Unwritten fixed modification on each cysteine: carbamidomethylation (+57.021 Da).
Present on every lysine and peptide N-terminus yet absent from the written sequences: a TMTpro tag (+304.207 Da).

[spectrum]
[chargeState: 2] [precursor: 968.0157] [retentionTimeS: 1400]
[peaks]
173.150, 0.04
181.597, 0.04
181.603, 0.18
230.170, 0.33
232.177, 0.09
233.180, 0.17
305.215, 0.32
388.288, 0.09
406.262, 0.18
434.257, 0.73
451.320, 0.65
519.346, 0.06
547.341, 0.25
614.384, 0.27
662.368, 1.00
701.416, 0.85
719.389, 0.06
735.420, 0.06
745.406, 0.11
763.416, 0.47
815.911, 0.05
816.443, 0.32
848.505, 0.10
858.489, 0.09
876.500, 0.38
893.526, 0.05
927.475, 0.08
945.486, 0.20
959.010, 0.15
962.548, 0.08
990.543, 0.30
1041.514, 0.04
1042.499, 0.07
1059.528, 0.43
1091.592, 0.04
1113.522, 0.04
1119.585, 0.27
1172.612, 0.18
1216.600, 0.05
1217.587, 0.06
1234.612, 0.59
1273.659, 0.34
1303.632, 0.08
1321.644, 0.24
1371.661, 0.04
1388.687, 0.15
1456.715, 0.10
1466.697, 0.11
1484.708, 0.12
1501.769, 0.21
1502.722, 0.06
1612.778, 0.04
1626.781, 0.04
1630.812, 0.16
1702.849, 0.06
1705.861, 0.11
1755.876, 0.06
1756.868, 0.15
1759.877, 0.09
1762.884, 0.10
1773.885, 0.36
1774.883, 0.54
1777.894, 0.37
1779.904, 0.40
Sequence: ELDMYVEWNK 85%
Modified residues: only the fixed ones | Elemental formula: C76[13C]14H137N15[15N]4O25S | Calculated mass: 1934.0105 Da | Precursor error: +3.3 ppm | Share of listed intensity explained: 33% | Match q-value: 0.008 | Protein match: Fidgetin (Fign, Q9ERZ6) | Protein's organism: Mus musculus | Measured neutral mass: 1934.017 Da
Marked peaks: {"b3": 662.368, "b1": 434.257, "y1": 451.320, "y7": 1273.659, "cleaved tag": 305.215, "b2": 547.341, "y9": 1501.769, "a1": 406.262, "y8": 1388.687, "p-18^2": 959.010, "b9": 1484.708, "b9-18": 1466.697, "a9": 1456.715, "a2": 519.346, "y8-17": 1371.661}

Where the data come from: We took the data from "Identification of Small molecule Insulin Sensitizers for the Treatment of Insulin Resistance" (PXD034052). The sample was prepared from Mus musculus. The study develops a luminescence-based high-throughput assay for GLUT4 translocation and identifies a small-molecule insulin sensitizer that acts through Unc119 proteins, independently of PPAR. Proteomics samples were TMTpro 16-plex labelled, pooled and fractionated, so each run holds a mix of conditions. Sample details: multiplex: pooled TMTpro-16plex channels of mixed experimental conditions. Digested with trypsin. MS2 spectra: HCD, acquired on Orbitrap Eclipse.